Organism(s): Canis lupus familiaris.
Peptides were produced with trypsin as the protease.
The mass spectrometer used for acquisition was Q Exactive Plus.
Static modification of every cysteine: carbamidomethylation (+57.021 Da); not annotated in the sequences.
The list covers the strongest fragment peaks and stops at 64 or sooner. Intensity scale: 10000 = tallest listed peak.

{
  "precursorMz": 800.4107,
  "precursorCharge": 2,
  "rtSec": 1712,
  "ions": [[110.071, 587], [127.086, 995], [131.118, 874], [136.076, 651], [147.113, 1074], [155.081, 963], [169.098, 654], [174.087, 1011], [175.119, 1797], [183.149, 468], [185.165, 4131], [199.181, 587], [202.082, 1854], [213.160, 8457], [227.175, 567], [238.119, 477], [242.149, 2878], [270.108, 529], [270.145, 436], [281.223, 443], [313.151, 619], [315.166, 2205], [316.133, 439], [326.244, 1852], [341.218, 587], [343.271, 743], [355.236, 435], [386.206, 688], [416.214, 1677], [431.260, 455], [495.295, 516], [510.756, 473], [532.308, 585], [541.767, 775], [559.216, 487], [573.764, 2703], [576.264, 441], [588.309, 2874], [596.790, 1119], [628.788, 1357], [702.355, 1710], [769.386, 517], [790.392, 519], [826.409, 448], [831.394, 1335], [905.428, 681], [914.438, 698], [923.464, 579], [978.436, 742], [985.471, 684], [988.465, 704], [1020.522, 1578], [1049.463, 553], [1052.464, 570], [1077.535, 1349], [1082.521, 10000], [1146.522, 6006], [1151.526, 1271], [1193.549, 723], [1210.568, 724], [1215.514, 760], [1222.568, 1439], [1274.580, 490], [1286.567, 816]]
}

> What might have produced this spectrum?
{"VLLQPAM(ox)ENPSQTR": "99%"}

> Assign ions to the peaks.
175.119 is y(1), 185.165 is a(2), 213.160 is b(2), 313.151 is internal PSQ, 316.133 is internal PAM(ox), 326.244 is b(3), 355.236 is internal LLQ, 541.767 is y(10)-CH4SO^2, 559.216 is internal PAM(ox)EN, 573.764 is y(10)^2, 588.309 is y(5), 628.788 is y(11)-H2O^2, 702.355 is y(6), 831.394 is y(7), 914.438 is y(8)-CH4SO, 978.436 is y(8), 985.471 is y(9)-CH4SO, 1049.463 is y(9), 1082.521 is y(10)-CH4SO, 1146.522 is y(10), 1274.580 is y(11)
Another precursor seems to contribute: NSIAYM(ox)DEETGNLK (2+), giving 147.113 is y(1), 202.082 is b(2), 315.166 is b(3), 386.206 is b(4), 431.260 is y(4), 532.308 is y(5), 790.392 is y(7), 1215.514 is y(10)